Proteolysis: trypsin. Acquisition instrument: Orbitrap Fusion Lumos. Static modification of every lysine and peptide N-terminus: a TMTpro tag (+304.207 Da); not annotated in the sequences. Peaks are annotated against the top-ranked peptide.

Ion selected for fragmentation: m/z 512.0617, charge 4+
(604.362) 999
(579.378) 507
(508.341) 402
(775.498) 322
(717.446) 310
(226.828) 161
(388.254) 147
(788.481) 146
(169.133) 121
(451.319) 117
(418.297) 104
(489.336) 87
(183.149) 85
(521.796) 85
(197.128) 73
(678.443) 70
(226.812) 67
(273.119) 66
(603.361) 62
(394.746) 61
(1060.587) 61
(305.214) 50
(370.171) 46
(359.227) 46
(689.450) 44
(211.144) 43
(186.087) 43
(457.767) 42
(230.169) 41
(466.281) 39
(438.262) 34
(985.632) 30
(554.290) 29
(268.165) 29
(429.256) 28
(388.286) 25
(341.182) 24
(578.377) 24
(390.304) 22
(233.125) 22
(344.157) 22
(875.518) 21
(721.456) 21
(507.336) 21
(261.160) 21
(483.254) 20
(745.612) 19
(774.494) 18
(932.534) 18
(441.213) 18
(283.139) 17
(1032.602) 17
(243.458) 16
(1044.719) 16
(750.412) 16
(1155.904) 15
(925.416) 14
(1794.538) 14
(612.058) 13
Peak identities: 451.319 (y1), 508.341 (y2), 579.378 (y3), 678.443 (y4), 775.498 (y5), 388.254 (y5 2+), 985.632 (y7), 418.297 (b1), 489.336 (b2), 604.362 (b3), 717.446 (b4), 788.481 (b5), 875.518 (b6), 932.534 (b7), 1060.587 (b8), 390.304 (a1), 689.450 (a4), 1032.602 (a8), 169.133 (int(PV-CO)), 183.149 (int(PL-CO)), 186.087 (int(GQ)), 197.128 (int(PV)), 211.144 (int(PL)), 268.165 (int(PVA)), 273.119 (int(SGQ)), 283.139 (int(GQP)), 344.157 (int(ASGQ)), 370.171 (int(SGQP)), 305.214 (cleaved tag)
Suggested sequence: LADIASGQPLPVAGK [near certain]
Mods: only the fixed ones; Error: -0.0 ppm; Precursor neutral mass: 2044.218 Da; Stretches of unproven order: P9-L10